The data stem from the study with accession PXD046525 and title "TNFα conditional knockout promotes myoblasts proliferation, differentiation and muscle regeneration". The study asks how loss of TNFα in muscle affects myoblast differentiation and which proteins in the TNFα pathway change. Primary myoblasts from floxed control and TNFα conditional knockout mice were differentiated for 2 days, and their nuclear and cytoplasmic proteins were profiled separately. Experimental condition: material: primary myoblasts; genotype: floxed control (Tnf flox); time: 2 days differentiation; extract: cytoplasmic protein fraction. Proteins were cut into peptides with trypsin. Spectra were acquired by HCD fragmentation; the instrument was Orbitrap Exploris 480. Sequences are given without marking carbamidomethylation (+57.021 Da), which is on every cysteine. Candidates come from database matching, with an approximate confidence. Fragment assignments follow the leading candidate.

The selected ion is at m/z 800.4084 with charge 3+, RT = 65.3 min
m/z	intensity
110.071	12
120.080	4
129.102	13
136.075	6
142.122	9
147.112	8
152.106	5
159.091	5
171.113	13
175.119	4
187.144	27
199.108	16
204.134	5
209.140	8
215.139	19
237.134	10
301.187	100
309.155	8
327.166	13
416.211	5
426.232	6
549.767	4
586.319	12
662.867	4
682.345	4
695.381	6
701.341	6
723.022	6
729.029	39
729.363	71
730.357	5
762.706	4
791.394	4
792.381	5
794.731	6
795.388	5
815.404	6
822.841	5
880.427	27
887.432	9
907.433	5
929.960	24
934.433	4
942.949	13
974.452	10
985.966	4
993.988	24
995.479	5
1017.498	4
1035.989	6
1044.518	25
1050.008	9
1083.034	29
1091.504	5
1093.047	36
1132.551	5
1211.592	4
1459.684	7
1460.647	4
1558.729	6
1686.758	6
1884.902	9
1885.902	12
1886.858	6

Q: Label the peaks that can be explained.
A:
| m/z | ion |
|---|---|
| 147.112 | y1 +K |
| 204.134 | y2 +G |
| 301.187 | y3 +P |
| 416.211 | y4 +D |
| 586.319 | y6 +GL |
| 701.341 | y7 +D |
| 887.432 | y8 +W |
| 974.452 | y9 +S |
| 880.427 | y16^2 |
| 929.960 | y17^2 +V |
| 993.988 | y18^2 +Q |
| 1044.518 | y19^2 +T |
| 1093.047 | y20^2 +P |
| 729.029 | y20^3 |
| 762.706 | y21^3 +T |
| 215.139 | b2 +LT |
| 907.433 | b16^2 |
| 1050.008 | b19^2 +GLD |
| 129.102 | y1-H2O |
| 1035.989 | y19-NH3^2 |
| 187.144 | a2 |
| 794.731 | precursor-NH3^3 |
| 171.113 | int(GL) |
| 199.108 | int(TP) |
| 309.155 | int(PTQ-H2O) |
| 327.166 | int(PTQ) |
| 426.232 | int(PTQV) |
| 159.091 | imm W |
| 729.363 | y20^3+i |

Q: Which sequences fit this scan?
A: LTPTQVMNRPSSISWDGLDPGK
Probability correct: 0.99